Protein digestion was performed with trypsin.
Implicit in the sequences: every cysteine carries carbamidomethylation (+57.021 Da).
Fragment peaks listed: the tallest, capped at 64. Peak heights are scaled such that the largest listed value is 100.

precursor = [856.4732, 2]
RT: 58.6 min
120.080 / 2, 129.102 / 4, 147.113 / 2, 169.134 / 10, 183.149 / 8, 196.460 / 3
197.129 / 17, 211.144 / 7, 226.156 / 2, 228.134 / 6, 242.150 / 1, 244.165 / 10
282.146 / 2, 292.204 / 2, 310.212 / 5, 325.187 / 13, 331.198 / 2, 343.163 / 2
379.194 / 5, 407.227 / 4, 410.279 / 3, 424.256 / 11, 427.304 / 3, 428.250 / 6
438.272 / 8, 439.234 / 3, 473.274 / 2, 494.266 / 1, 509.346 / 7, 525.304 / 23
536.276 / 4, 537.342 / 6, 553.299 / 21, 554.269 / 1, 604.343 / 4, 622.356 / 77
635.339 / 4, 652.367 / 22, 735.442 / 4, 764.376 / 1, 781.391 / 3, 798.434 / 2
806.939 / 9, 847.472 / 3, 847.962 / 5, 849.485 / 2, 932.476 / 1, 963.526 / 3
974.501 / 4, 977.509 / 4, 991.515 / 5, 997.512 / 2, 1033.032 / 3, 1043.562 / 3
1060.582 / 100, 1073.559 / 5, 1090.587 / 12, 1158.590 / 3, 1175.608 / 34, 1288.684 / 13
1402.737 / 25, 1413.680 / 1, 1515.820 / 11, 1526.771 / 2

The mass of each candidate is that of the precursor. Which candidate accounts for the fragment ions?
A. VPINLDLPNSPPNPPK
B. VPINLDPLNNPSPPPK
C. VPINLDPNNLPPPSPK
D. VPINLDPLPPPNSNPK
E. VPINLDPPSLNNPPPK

C
Matched b and y ion counts: 13 for A, 18 for B, 22 for C, 14 for D and 15 for E.

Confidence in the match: 0.99
Peaks accounted for: 129.102 is y1-H2O; 147.113 is y1; 169.134 is a2; 183.149 is int(PI-CO); 197.129 is b2; 211.144 is int(PI); 226.156 is y2-H2O; 228.134 is int(IN); 244.165 is y2; 282.146 is int(PPS); 292.204 is b3-H2O; 310.212 is b3; 325.187 is int(PIN); 331.198 is y3; 343.163 is int(NLD); 407.227 is b4-NH3; 424.256 is b4; 428.250 is y4; 438.272 is int(PINL); 439.234 is int(PNNL); 509.346 is a5; 525.304 is y5; 537.342 is b5; 553.299 is int(PINLD); 604.343 is y6-H2O; 622.356 is y6; 635.339 is b6-NH3; 652.367 is b6; 735.442 is y7; 798.434 is y15-NH3++; 806.939 is y15++; 847.472 is parent-H2O++; 847.962 is parent-NH3++; 849.485 is y8; 963.526 is y9; 977.509 is b9; 1043.562 is y10-NH3; 1060.582 is y10; 1073.559 is b10-NH3; 1090.587 is b10; 1158.590 is y11-NH3; 1175.608 is y11; 1288.684 is y12; 1402.737 is y13; 1515.820 is y14